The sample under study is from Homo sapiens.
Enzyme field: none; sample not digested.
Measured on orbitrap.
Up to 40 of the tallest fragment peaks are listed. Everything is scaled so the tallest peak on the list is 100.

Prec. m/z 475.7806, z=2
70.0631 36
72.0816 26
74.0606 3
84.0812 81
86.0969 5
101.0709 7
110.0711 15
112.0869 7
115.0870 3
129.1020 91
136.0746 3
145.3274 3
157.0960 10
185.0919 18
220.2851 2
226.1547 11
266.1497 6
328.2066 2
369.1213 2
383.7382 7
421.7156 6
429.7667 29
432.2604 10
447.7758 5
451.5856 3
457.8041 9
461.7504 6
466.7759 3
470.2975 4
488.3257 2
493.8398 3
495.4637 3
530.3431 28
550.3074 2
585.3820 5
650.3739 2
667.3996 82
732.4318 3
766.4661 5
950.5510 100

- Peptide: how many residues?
  9 amino acid residues.

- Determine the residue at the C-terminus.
  That is leucine or isoleucine (L/I).

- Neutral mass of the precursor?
  Neutral mass: 949.547 Da; formula: (m/z − 1.00728) × 2.

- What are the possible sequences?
  SPVHGGRKL (98%)

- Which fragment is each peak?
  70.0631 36 immonium P
72.0816 26 immonium V
74.0606 3 ?
84.0812 81 immonium K-NH3
86.0969 5 immonium L/I
101.0709 7 ?
110.0711 15 immonium H
112.0869 7 immonium R-NH3
115.0870 3 ?
129.1020 91 ?
136.0746 3 ?
145.3274 3 ?
157.0960 10 a2+
185.0919 18 b2+
220.2851 2 ?
226.1547 11 ?
266.1497 6 b3-H2O+
328.2066 2 ?
369.1213 2 ?
383.7382 7 y7++
421.7156 6 ?
429.7667 29 ?
432.2604 10 y8++
447.7758 5 ?
451.5856 3 ?
457.8041 9 ?
461.7504 6 ?
466.7759 3 parent-H2O++
470.2975 4 ?
488.3257 2 ?
493.8398 3 ?
495.4637 3 ?
530.3431 28 y5+
550.3074 2 ?
585.3820 5 ?
650.3739 2 y6-NH3+
667.3996 82 y6+
732.4318 3 ?
766.4661 5 y7+
950.5510 100 parent+

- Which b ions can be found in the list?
  b2.

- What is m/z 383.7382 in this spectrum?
  It is y7++ at m/z 383.7382: the last 7 residues (VHGGRKL), charge 2+.

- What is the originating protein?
  Transmembrane protein 183A (TMEM183A, Q8IXX5), residues 336 to 344 (shared; other genes: 1).